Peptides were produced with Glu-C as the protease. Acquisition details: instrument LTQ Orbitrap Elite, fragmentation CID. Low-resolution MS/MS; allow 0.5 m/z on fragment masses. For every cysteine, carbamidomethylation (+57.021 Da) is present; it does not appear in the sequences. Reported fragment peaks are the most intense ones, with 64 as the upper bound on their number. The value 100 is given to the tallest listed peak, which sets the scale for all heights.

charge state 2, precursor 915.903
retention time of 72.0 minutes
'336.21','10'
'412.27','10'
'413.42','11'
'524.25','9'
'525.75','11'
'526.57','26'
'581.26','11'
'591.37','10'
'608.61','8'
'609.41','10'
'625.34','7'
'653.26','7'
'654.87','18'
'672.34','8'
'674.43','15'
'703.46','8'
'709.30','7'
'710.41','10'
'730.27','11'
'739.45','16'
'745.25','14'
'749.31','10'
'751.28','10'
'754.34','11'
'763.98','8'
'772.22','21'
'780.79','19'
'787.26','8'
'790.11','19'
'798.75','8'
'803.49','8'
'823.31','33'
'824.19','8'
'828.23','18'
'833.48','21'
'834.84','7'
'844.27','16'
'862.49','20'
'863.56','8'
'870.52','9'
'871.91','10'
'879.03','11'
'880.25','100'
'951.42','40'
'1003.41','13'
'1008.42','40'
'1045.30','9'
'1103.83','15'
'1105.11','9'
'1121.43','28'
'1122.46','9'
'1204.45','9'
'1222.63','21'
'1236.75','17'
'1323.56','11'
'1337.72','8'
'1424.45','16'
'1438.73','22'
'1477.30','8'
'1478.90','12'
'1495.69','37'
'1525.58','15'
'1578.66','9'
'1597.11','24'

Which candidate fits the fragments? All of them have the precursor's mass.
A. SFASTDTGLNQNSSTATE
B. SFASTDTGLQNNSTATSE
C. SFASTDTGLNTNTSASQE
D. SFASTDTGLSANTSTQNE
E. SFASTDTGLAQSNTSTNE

SFASTDTGLQNNSTATSE (B).

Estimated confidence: secure
Peak identities:
ion	m/z
y3	336.21
a6	581.26
b6-H2O	591.37
b6	609.41
y7	709.30
b7	710.41
a8	739.45
b8-H2O	749.31
y8	823.31
y8 M+1	824.19
b9-H2O	862.49
b9-H2O M+1	863.56
b9	880.25
y9	951.42
b10	1008.42
y11	1121.43
y12	1222.63
b12	1236.75
b13	1323.56
y13	1337.72
b14	1424.45
y14	1438.73
b15	1495.69
y15	1525.58
b16-H2O or y16-H2O	1578.66